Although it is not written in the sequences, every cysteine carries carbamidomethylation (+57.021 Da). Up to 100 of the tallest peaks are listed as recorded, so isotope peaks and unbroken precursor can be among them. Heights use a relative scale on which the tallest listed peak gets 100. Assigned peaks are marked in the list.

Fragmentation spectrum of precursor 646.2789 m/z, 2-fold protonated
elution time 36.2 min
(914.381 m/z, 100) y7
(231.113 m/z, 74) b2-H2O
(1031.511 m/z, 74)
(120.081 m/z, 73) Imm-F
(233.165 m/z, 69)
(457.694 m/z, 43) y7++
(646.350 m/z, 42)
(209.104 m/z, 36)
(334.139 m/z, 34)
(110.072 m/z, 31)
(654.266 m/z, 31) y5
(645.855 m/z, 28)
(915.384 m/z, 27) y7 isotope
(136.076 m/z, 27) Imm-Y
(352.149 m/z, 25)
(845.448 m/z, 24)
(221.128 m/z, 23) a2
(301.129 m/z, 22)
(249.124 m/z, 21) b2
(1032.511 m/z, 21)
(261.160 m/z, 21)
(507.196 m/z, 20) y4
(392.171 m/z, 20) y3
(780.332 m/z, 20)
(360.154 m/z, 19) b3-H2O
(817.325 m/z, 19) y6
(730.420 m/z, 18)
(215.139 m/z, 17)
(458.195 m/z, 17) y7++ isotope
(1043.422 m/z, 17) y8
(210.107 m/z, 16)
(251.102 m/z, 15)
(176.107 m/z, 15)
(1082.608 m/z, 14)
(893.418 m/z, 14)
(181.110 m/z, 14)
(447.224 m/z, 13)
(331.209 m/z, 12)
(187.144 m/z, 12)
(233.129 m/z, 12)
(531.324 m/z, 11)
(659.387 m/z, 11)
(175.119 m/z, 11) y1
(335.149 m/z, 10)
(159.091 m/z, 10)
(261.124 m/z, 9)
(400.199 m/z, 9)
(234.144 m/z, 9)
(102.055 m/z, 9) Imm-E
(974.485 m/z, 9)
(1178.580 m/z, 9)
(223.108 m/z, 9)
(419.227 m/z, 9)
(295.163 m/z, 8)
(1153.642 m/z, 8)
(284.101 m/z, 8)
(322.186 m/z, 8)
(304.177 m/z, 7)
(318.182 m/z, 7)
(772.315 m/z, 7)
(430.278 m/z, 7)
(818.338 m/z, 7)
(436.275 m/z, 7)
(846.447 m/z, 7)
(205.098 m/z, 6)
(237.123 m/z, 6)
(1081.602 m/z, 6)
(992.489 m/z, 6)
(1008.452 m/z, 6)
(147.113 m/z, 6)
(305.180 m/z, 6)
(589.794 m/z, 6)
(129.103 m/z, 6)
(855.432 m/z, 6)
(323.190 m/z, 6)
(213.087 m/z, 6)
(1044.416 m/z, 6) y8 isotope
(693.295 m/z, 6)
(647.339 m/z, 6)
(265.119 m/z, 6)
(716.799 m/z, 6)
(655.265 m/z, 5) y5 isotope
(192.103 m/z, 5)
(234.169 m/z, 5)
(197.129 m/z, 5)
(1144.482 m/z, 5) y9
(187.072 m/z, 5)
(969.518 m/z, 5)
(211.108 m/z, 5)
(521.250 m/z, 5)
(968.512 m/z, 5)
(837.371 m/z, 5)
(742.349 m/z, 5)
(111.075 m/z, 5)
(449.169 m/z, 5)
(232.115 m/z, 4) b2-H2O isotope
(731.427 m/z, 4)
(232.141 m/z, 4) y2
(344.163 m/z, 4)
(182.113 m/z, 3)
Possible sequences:
* FTEPYFDCGR, probability 0.90
Formula: C58H78N14O18S | Calculated mass: 1290.5339 Da | Precursor error: +7.2 ppm | Matched intensity: 37% | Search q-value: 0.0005

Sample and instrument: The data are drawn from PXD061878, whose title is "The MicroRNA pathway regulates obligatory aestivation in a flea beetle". organism=Psylliodes chrysocephalus. Conditions of this sample: material: whole body, adult females (pool of 4). Enzyme used for proteolysis: trypsin. Measured on Q Exactive (HCD).